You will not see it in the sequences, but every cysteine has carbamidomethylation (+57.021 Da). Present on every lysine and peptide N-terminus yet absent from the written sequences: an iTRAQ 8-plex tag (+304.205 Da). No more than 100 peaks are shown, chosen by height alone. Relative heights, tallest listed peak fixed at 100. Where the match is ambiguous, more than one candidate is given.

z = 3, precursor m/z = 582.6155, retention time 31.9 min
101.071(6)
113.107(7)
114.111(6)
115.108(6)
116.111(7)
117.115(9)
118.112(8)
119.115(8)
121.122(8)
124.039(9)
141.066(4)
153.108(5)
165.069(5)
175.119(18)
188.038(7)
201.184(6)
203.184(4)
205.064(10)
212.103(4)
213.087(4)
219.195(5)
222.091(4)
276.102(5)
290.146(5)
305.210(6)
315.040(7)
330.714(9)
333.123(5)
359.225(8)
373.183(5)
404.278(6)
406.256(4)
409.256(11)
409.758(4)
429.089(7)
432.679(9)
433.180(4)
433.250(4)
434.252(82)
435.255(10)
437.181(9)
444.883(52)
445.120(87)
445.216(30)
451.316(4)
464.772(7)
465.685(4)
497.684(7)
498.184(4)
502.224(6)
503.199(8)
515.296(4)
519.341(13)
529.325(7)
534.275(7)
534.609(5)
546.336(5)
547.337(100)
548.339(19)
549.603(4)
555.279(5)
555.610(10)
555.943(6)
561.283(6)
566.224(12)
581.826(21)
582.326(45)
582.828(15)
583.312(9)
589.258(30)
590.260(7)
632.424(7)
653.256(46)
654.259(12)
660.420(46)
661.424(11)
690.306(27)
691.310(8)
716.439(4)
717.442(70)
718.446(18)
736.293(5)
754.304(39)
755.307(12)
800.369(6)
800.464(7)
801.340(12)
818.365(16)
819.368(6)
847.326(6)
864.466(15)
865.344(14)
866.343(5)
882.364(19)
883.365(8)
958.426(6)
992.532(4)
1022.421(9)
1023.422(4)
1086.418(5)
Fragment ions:
175.119 y1 +R
290.146 y2 +D
437.181 y3 +M[Oxidation]
566.224 y4 +E
653.256 y5 +S
754.304 y6 +T
882.364 y7 +Q
1086.418 y9 +GM[Oxidation]
434.252 b1 +E
547.337 b2 +I
660.420 b3 +L
717.442 b4 +G
992.532 b6 +M[Oxidation]Q
373.183 y3-CH4SO
502.224 y4-CH4SO
589.258 y5-CH4SO
690.306 y6-CH4SO
736.293 y6-H2O
818.365 y7-CH4SO
865.344 y7-NH3
432.679 y7-H2O++
1022.421 y9-CH4SO
529.325 b2-H2O
406.256 a1
519.341 a2
632.424 a3
561.283 parent-CH4SO+++
205.064 GM[Oxidation] internal
276.102 M[Oxidation]Q internal
333.123 GM[Oxidation]Q internal
101.071 imm Q
305.210 tag ion
113.107 tag reporter
114.111 tag reporter
115.108 tag reporter
116.111 tag reporter
117.115 tag reporter
118.112 tag reporter
119.115 tag reporter
121.122 tag reporter
433.180 y7-H2O++ 13C
435.255 b1 13C
548.339 b2 13C
590.260 y5-CH4SO 13C
654.259 y5 13C
661.424 b3 13C
691.310 y6-CH4SO 13C
718.446 b4 13C
755.307 y6 13C
819.368 y7-CH4SO 13C
866.343 y7-NH3 13C
883.365 y7 13C
1023.422 y9-CH4SO 13C
First choice: EILGM[Oxidation]QTSEM[Oxidation]DR
Confidence in the match: firm, 99%
PTMs: oxidation on M5 and oxidation on M10 | Theoretical neutral mass: 1744.8278 Da | Precursor error: -1.8 ppm | Bonds covered: 11 of 11 | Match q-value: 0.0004 | Source protein: Enhancer trap locus 4 (Etl4, A0A8I6GEH8)

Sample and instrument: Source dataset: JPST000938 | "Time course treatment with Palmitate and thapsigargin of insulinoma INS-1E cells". Sample from Rattus rattus. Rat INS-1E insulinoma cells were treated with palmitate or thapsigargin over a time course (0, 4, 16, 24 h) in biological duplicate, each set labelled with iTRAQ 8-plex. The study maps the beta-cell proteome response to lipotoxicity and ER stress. The sample: material: INS-1E insulinoma cells; strain: INS-1E. The protein sample was treated with trypsin for digestion. Instrument: LTQ Orbitrap Velos; fragmentation: HCD.